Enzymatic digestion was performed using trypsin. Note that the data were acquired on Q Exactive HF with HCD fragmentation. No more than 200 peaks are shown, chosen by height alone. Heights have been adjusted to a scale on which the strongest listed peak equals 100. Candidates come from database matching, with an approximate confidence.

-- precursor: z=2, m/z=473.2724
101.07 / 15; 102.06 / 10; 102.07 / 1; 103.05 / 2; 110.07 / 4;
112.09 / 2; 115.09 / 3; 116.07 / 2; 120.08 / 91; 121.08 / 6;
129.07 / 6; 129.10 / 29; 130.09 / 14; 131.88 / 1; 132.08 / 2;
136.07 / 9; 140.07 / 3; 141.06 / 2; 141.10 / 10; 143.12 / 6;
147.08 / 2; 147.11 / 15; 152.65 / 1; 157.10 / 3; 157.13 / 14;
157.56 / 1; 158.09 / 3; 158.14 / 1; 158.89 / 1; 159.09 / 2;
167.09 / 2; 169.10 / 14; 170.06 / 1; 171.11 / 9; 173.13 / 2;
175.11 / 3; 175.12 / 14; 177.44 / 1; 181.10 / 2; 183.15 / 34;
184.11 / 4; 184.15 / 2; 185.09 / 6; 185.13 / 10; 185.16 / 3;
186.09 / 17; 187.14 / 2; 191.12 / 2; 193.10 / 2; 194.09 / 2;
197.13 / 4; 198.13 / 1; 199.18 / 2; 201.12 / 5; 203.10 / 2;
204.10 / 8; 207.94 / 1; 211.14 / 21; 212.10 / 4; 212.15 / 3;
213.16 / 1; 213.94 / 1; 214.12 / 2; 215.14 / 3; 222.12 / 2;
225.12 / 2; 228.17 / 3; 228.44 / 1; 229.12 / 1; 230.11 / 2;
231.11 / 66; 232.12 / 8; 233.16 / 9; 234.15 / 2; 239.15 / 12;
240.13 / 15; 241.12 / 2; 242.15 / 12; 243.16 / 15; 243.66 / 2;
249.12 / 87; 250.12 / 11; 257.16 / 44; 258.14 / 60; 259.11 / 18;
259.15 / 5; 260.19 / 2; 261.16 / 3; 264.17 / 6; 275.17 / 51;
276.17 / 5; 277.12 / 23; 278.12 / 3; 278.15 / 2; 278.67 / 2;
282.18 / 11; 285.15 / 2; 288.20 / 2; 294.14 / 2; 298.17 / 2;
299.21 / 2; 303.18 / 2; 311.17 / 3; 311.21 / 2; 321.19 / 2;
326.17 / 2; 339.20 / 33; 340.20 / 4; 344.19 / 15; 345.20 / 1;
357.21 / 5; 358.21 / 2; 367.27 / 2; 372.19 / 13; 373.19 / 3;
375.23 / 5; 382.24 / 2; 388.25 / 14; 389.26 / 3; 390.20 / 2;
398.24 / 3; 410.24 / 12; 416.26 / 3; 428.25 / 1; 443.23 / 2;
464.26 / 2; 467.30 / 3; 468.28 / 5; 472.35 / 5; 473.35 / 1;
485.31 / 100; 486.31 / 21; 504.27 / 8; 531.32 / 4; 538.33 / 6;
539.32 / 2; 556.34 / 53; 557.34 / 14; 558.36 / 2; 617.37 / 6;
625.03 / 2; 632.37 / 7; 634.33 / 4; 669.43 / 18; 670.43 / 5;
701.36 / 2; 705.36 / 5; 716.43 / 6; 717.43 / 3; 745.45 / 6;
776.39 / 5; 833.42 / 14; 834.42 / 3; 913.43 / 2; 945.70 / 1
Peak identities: 101.07 [imm(Q)] | 102.06 [a1] | 102.07 [imm(Q) M+1] | 120.08 [imm(F)] | 121.08 [imm(F) M+1] | 129.10 [y1-H2O] | 130.09 [y1-NH3] | 141.10 [int AP-CO] | 147.11 [y1] | 157.13 [int IA-CO] | 158.14 [int IA-CO M+1] | 169.10 [int AP] | 183.15 [int PI-CO] | 184.15 [int PI-CO M+1] | 185.13 [int IA] | 211.14 [int PI] | 212.15 [int PI M+1] | 233.16 [int FI-CO] | 242.15 [int IQ] | 243.16 [y4++] | 243.66 [y4++ M+1] | 249.12 [a2] | 250.12 [a2 M+1] | 257.16 [y2-H2O] | 258.14 [y2-NH3] | 259.11 [b2-H2O] | 259.15 [y2-NH3 M+1] | 261.16 [int FI] | 275.17 [y2] | 276.17 [y2 M+1] | 277.12 [b2] | 278.12 [b2 M+1] | 278.67 [y5++] | 282.18 [int IAP] | 339.20 [int PIQ] | 340.20 [int PIQ M+1] | 372.19 [b3-H2O] | 373.19 [b3-H2O M+1] | 388.25 [y3] | 389.26 [y3 M+1] | 390.20 [b3] | 410.24 [int APIQ] | 443.23 [b4-H2O] | 464.26 [parent-H2O++] | 467.30 [y4-H2O] | 468.28 [y4-NH3] | 485.31 [y4] | 486.31 [y4 M+1] | 556.34 [y5] | 557.34 [y5 M+1] | 669.43 [y6] | 670.43 [y6 M+1]
Best match: EFIAPIQK, firm
Modified residues: none; Formula: C45H72N10O12; Calculated mass: 944.5331 Da; Error: -3.0 ppm; Share of listed intensity explained: 69%; Measured neutral mass: 944.530 Da; Order taken from the database: E1-F2